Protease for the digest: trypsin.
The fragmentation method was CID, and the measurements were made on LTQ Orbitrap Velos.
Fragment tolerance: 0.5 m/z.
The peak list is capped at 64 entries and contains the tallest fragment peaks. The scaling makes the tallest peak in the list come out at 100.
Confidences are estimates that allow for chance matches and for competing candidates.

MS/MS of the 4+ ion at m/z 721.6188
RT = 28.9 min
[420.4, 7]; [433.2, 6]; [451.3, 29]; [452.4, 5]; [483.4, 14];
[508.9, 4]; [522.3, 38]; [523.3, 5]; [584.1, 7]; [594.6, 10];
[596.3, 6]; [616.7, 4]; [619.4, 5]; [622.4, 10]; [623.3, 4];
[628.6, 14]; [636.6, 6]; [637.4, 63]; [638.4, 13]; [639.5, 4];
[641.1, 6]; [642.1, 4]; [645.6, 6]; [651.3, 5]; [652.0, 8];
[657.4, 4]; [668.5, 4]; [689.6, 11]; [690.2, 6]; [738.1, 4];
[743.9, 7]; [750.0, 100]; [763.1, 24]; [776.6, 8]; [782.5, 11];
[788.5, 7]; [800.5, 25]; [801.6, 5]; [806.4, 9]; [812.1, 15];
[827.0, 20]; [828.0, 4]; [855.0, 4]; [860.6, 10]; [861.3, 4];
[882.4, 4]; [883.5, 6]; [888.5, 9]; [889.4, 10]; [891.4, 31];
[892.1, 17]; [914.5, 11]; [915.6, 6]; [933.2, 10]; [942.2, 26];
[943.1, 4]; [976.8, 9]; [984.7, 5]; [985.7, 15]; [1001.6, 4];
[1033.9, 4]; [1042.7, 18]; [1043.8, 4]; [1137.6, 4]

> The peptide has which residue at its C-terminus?
Lysine [K].

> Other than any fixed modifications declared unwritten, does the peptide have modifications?
Yes, it carries an iTRAQ 8-plex tag on the N-terminus, an iTRAQ 8-plex tag on K2 and an iTRAQ 8-plex tag on K17.

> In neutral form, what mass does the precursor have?
2882.446 Da, from (m/z − 1.00728) × 4.

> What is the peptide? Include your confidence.
(+304.21)-DK(+304.21)ISDNNEQETSNYDAK(+304.21)
P(correct): 90%

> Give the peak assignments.
y(3) (637.4); y(2) (522.3); b(10)++ (891.4); y(1) (451.3); b(11)++ (942.2); y(4) (800.5); b(8)++ (763.1); b(9)++ (827.0); b(13)++ (1042.7); b(12)++ (985.7); b(3)++ (483.4); y(3) 13C (638.4); y(5) (914.5); y(4)-H2O (782.5); b(11)-H2O++ (933.2); b(1) (420.4); y(5) 13C (915.6); y(4) 13C (801.6); y(3)-H2O (619.4); y(1) 13C (452.4); y(2) 13C (523.3); y(6) (1001.6)

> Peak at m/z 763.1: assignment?
m/z 763.1 is labelled b(8)++, which refers to the first 8 residues (DKISDNNE), charge 2+.

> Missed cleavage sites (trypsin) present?
1 missed: after K2.